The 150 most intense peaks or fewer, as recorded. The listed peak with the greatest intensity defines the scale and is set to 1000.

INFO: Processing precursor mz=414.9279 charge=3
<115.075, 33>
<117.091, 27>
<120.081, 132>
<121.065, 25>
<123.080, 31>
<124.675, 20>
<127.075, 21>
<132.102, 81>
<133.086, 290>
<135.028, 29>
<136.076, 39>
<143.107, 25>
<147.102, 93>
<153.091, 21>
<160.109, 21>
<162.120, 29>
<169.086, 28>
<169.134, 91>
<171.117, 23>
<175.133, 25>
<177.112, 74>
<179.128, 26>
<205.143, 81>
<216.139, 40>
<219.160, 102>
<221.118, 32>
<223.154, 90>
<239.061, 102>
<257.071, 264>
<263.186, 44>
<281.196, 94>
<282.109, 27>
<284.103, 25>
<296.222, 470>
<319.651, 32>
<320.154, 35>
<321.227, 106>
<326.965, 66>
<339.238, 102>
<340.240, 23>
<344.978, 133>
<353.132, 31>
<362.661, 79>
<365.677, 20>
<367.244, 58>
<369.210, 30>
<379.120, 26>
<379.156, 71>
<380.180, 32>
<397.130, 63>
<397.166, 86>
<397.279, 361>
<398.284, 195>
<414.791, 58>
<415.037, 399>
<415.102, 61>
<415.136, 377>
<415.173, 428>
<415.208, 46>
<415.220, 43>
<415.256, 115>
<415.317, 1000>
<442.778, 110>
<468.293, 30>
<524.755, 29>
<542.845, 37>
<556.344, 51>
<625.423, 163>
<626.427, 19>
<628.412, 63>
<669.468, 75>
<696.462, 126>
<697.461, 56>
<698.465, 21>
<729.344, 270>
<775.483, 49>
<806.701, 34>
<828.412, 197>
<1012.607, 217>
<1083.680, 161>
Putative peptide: RPITFLRQVL
Confidence: 90%
Alternative assignments: none found
Modifications: none | Calculated monoisotopic mass: 1241.7608 Da | Backbone bonds with an ion: 6 of 9 | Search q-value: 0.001 | Measured neutral mass: 1241.762 Da
Labelled peaks:
120.081 imm F
132.102 y1
367.244 b3
442.778 b7 2+
468.293 b4
556.344 b9 2+
628.412 y5
775.483 y6
1012.607 b8

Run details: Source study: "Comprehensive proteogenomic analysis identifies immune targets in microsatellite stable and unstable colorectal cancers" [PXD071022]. Sample from Homo sapiens. The sample: material: primary tumor tissue (colon); clinical group: colorectal adenocarcinoma; extract: HLA class I peptides (W6/32 immunoprecipitation). No protease step here; the peptides were measured undigested. The instrument was Orbitrap Ascend.